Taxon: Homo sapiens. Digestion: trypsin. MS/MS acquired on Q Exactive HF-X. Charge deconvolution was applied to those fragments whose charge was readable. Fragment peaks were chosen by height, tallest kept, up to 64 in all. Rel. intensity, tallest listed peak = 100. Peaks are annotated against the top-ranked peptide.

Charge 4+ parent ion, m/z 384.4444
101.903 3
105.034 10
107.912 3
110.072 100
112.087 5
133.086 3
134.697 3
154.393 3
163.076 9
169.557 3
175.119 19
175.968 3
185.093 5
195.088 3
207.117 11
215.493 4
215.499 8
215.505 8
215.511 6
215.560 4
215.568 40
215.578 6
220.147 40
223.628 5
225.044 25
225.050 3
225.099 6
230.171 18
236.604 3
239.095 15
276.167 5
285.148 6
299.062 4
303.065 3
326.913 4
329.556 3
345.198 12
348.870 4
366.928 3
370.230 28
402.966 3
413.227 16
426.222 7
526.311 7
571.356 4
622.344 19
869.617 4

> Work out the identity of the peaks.
175.119 is y1; 276.167 is y2; 413.227 is y3; 207.117 is y3++; 526.311 is y4; 345.198 is b1; 285.148 is b3++; 110.072 is imm(H); 112.087 is imm(R-NH3); 230.171 is whole tag

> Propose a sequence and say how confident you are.
[+229.1629]-DSHTDSHLHTR
Certainty: confident

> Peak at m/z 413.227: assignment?
It is y3 at m/z 413.227: the last 3 residues (HTR), charge 1+.